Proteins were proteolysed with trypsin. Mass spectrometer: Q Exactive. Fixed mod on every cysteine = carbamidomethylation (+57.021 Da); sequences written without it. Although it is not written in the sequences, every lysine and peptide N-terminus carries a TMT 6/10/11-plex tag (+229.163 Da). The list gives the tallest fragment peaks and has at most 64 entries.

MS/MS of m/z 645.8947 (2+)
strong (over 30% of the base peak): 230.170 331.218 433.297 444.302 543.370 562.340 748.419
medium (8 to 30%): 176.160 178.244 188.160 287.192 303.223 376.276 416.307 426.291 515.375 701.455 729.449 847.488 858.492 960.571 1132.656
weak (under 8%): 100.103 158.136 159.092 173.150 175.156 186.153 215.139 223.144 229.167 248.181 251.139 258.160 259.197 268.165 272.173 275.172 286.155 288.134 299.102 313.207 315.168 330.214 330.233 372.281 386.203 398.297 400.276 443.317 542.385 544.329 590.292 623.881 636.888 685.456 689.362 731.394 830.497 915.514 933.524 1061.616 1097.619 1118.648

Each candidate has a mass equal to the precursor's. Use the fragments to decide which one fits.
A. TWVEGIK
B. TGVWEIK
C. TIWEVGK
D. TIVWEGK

Chosen: D (TIVWEGK).

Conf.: very strong
Peak assignments: y1 +K = 376.276 | y2 +G = 433.297 | y3 +E = 562.340 | y4 +W = 748.419 | y5 +V = 847.488 | y6 +I = 960.571 | b1 +T = 331.218 | b2 +I = 444.302 | b3 +V = 543.370 | b4 +W = 729.449 | b5 +E = 858.492 | b6 +G = 915.514 | y3-18 = 544.329 | y4-17 = 731.394 | b2-18 = 426.291 | a1 = 303.223 | a2 = 416.307 | a3 = 515.375 | a4 = 701.455 | a5 = 830.497 | precursor-18(2+) = 636.888 | internal VW-28 = 258.160 | internal VW = 286.155 | imm. W = 159.092 | intact tag = 230.170